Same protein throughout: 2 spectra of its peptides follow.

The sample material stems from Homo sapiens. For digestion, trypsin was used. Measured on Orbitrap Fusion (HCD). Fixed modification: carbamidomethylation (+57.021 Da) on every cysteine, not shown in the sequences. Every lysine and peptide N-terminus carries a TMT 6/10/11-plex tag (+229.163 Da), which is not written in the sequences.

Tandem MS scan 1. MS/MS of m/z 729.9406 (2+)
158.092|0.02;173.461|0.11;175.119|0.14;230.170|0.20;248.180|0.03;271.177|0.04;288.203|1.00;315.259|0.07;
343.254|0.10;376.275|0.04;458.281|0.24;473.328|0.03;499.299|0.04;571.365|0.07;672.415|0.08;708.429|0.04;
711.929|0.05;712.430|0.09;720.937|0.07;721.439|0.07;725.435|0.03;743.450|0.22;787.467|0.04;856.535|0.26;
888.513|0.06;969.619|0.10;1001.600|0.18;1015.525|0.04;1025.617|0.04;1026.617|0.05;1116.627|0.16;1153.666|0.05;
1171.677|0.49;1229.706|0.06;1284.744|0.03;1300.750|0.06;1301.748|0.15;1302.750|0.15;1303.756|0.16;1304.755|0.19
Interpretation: IDLTAIISDLR (confidence 0.99)
Fragment ions:
mz,ion
175.119,y(1)
288.203,y(2)
787.467,y(7)
888.513,y(8)
1001.600,y(9)
1116.627,y(10)
343.254,b(1)
458.281,b(2)
571.365,b(3)
672.415,b(4)
743.450,b(5)
856.535,b(6)
969.619,b(7)
1171.677,b(9)
158.092,y(1)-NH3
271.177,y(2)-NH3
725.435,b(5)-H2O
1153.666,b(9)-H2O
315.259,a(1)
720.937,precursor-H2O(2+)
230.170,whole tag
721.439,precursor-H2O(2+)+i

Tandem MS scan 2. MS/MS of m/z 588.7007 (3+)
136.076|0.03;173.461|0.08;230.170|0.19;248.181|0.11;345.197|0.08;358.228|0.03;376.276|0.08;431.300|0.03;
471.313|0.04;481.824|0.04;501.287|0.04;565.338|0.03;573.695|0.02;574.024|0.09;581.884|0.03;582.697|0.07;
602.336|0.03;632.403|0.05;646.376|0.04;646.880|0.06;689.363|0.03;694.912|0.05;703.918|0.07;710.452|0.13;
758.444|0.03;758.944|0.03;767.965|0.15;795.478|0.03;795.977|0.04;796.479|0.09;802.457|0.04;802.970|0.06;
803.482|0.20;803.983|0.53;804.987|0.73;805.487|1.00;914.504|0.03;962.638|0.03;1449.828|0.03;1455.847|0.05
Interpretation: N(deam)GVTSLTQKK (confidence 0.99)
Fragment ions:
mz,ion
376.276,y(1)
431.300,y(3)(2+)
962.638,y(4)
481.824,y(4)(2+)
581.884,y(6)(2+)
632.403,y(7)(2+)
710.452,y(9)(2+)
345.197,b(1)
501.287,b(3)
602.336,b(4)
689.363,b(5)
802.457,b(6)
694.912,b(9)(2+)
582.697,precursor-H2O(3+)
230.170,whole tag

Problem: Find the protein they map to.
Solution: Outer dense fiber protein 2 (ODF2, Q5BJF6).

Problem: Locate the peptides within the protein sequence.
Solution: NGVTSLTQKK (18-27), IDLTAIISDLR (625-635).

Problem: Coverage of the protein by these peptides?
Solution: Sequence coverage is 3% (21 of 829 residues).